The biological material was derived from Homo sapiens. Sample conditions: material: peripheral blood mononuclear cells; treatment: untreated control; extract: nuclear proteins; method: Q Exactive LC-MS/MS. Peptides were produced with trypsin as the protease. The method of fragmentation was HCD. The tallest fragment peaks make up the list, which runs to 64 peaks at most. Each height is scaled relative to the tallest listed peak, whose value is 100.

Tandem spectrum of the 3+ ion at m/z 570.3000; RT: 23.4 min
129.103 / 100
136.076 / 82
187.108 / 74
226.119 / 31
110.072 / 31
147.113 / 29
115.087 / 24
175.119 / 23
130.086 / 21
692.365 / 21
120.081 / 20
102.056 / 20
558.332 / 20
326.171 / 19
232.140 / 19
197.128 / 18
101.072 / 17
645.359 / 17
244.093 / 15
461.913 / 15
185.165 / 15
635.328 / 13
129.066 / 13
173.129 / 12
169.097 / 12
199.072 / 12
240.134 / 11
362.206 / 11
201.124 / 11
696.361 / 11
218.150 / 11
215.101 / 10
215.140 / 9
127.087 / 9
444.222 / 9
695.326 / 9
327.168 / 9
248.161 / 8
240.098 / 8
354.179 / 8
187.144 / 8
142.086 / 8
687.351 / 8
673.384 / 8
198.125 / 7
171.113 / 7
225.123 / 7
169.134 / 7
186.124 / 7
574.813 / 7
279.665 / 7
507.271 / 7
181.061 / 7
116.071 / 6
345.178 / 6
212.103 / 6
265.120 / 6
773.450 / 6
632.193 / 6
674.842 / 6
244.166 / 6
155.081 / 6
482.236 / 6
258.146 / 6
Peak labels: [(129.103, "y1-H2O"), (147.113, "y1"), (130.086, "y1-NH3"), (692.365, "y12++"), (102.056, "imm. E"), (558.332, "y5"), (326.171, "b3"), (197.128, "a2"), (101.072, "imm. Q"), (645.359, "y6"), (461.913, "y12+++"), (635.328, "y11-NH3++"), (362.206, "y3"), (327.168, "int(TPQ)"), (248.161, "y2"), (354.179, "int(PQQ)"), (225.123, "b2"), (279.665, "y5++"), (507.271, "y9-NH3++"), (116.071, "y2-NH3++"), (345.178, "y3-NH3"), (773.450, "y7"), (482.236, "int(PQQQ)")]
Call: [Gln->pyro-Glu]-QITPQQQEKSPVNTK, near certain, 99%
Modifications: cyclisation to pyroglutamate on the N-terminus
Mass error: -0.6 ppm
Species: Homo sapiens
Neutral mass: 1707.878 Da
Order not fixed by the main ion series: Q1-I2, P4-E8, P11-V12